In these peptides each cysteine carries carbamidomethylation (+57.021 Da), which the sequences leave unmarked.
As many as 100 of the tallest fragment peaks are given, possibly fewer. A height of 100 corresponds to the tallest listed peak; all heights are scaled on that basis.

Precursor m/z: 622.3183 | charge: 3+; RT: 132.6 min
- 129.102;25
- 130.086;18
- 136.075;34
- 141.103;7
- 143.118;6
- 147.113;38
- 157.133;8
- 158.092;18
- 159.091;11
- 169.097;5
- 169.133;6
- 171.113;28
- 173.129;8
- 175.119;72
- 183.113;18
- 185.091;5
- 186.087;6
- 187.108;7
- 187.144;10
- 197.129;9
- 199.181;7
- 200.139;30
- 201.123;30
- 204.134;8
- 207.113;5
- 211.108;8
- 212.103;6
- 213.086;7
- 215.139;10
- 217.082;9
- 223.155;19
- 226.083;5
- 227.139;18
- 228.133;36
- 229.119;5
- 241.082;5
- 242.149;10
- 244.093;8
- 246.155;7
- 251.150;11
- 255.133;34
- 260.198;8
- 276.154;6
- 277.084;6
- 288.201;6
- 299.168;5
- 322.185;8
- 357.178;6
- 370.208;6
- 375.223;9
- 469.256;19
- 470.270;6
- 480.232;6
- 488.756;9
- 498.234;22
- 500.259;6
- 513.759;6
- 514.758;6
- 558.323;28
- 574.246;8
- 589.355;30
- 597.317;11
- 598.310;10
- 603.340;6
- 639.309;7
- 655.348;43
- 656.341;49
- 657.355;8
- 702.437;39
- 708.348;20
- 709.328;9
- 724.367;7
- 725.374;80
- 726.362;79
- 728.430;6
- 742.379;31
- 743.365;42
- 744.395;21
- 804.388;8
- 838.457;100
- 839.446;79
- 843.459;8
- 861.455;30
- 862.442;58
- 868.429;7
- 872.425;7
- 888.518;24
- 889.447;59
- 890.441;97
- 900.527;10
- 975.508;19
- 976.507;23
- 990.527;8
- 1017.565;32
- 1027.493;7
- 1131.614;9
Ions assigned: 175.119 = y1 +R, 322.185 = y2 +F, 469.256 = y3 +F, 597.317 = y4 +Q, 725.374 = y5 +Q, 838.457 = y6 +L, 975.508 = y7 +H, 470.270 = b4, 656.341 = b6 +AD, 743.365 = b7 +S, 890.441 = b8 +F, 1027.493 = b9 +H, 158.092 = y1-NH3, 708.348 = y5-NH3, 639.309 = b6-NH3, 872.425 = b8-H2O, 862.442 = a8, 370.208 = int LQQ, 976.507 = y7 13C
Leading candidate: RAQ(+0.98)LADSFHLQQFFR, probability 0.75; RAQLADSFHLQ(+0.98)QFFR, probability 0.10
These differ only in where the modification sits.
From protein: Spectrin alpha chain, non-erythrocytic 1 (Sptan1, P16546); Position in protein: 566-580; Precursor neutral mass: 1863.933 Da

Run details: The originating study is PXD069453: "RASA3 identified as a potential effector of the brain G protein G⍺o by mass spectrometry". The sample was obtained from Mus musculus. Recorded for this sample: material: whole brain lysate immunoprecipitate; treatment: control IgG IP; extract: gel plug in-gel tryptic digest. Enzymatic digestion was performed using trypsin. Note that the instrument was Q Exactive Plus.